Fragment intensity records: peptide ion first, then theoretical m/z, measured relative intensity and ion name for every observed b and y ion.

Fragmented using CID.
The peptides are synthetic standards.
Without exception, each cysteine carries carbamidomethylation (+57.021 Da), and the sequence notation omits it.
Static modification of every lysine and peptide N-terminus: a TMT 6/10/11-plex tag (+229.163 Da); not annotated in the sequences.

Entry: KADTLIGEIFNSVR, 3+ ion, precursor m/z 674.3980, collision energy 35
294.218   30 b(1)^2 | 329.736   40 b(2)^2 | 361.219   20 y(3) | 387.250   1000 b(3)^2 | 437.774   270 b(4)^2 | 475.262   40 y(4) | 494.316   450 b(5)^2 | 550.858   320 b(6)^2 | 579.368   190 b(7)^2 | 587.428   20 b(1) |
622.331   180 y(5) | 624.851   10 y(11)^2 | 643.890   570 b(8)^2 | 658.465   20 b(2) | 700.432   270 b(9)^2 | 717.883   10 y(13)^2 | 735.415   170 y(6) | 773.492   90 b(3) | 830.987   110 b(11)^2 | 864.457   80 y(7) |
874.540   80 b(4) | 921.479   500 y(8) | 924.038   120 b(13)^2 | 987.624   60 b(5) | 1034.563   180 y(9) | 1100.708   20 b(6) | 1147.647   40 y(10) | 1248.695   260 y(11) | 1286.772   10 b(8) | 1434.759   20 y(13)

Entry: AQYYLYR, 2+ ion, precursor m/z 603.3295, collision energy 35
175.119   110 y(1) | 301.207   160 b(1) | 338.182   60 y(2) | 429.266   160 b(2) | 451.266   50 y(3) | 592.329   330 b(3) | 614.330   110 y(4) | 755.393   650 b(4) | 777.393   160 y(5) | 868.477   1000 b(5) |
905.452   230 y(6) | 1031.540   390 b(6)

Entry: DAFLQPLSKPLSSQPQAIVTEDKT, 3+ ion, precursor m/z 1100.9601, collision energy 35
345.197   134 b(1) | 416.234   134 b(2) | 477.323   392 y(2) | 563.303   351 b(3) | 592.350   113 y(3) | 665.874   52 y(10)^2 | 676.387   402 b(4) | 721.393   186 y(4) | 729.904   361 y(11)^2 | 778.466   52 b(10)^2 |
804.445   948 b(5) | 822.441   340 y(5) | 835.008   175 b(11)^2 | 878.524   134 b(12)^2 | 901.498   41 b(6) | 921.509   567 y(6) | 986.069   732 b(14)^2 | 1014.582   134 b(7) | 1034.593   247 y(7) | 1100.633   21 y(16)^2 |
1101.614   41 b(8) | 1105.630   113 y(8) | 1134.144   340 b(17)^2 | 1144.149   82 y(17)^2 | 1190.686   361 b(18)^2 | 1200.691   52 y(18)^2 | 1233.689   52 y(9) | 1240.220   175 b(19)^2 | 1249.218   649 y(19)^2 | 1290.744   62 b(20)^2 |
1313.247   113 y(20)^2 | 1330.742   1000 y(10) | 1355.265   31 b(21)^2 | 1369.789   196 y(21)^2 | 1412.778   495 b(22)^2 | 1443.323   103 y(22)^2 | 1458.800   227 y(11) | 1478.842   206 y(23)^2 | 1545.832   113 y(12) | 1555.925   21 b(10) |
1632.864   113 y(13) | 1669.009   31 b(11) | 1745.948   10 y(14) | 1756.041   10 b(12) | 1843.073   258 b(13) | 1971.132   72 b(14)

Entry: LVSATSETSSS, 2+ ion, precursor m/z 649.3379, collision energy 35
280.114   67 y(3) | 343.254   33 b(1) | 381.162   133 y(4) | 442.323   133 b(2) | 510.204   1000 y(5) | 529.355   33 b(3) | 597.236   367 y(6) | 600.392   200 b(4) | 698.284   67 y(7) | 701.440   233 b(5) |
769.321   33 y(8) | 788.472   133 b(6) | 856.353   100 y(9) | 917.514   533 b(7) | 955.421   67 y(10) | 1018.562   467 b(8) | 1105.594   333 b(9)